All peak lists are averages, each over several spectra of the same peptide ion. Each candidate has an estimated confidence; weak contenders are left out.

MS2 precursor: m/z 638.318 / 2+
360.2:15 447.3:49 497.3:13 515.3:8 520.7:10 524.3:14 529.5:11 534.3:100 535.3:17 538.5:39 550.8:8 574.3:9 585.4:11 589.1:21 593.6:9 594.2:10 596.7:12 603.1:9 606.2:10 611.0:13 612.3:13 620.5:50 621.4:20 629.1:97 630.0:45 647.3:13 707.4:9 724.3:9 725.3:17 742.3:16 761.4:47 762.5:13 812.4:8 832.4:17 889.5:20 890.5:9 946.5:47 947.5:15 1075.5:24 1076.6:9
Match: VTEGGANLSSGQR
Confidence: 99%
Modifications: none
Elemental formula: C50H86N18O21
Monoisotopic mass: 1274.6215 Da
Share of listed intensity explained: 69%
Cleavages seen: 9 of 12
Source protein: ATP-binding cassette transporter abc2 (abc2, Q10185)
Organism: Schizosaccharomyces pombe
Peak assignments:
- y(3), 360.2
- y(4), 447.3
- b(6)-H2O, 497.3
- b(6), 515.3
- y(5), 534.3
- y(5) iso1, 535.3
- y(11)++, 538.5
- b(7)-NH3, 612.3
- precursor-H2O++, 629.1
- y(6), 647.3
- b(8)-H2O, 724.3
- b(8)-NH3, 725.3
- b(8), 742.3
- y(7), 761.4
- y(7) iso1, 762.5
- b(9)-NH3, 812.4
- y(8), 832.4
- y(9), 889.5
- y(9) iso1, 890.5
- y(10), 946.5
- y(10) iso1, 947.5
- y(11), 1075.5
- y(11) iso1, 1076.6

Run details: This sample is of Schizosaccharomyces pombe origin. Tandem mass spectra were obtained by CID. The fragment scans are low resolution (about ±0.5 m/z).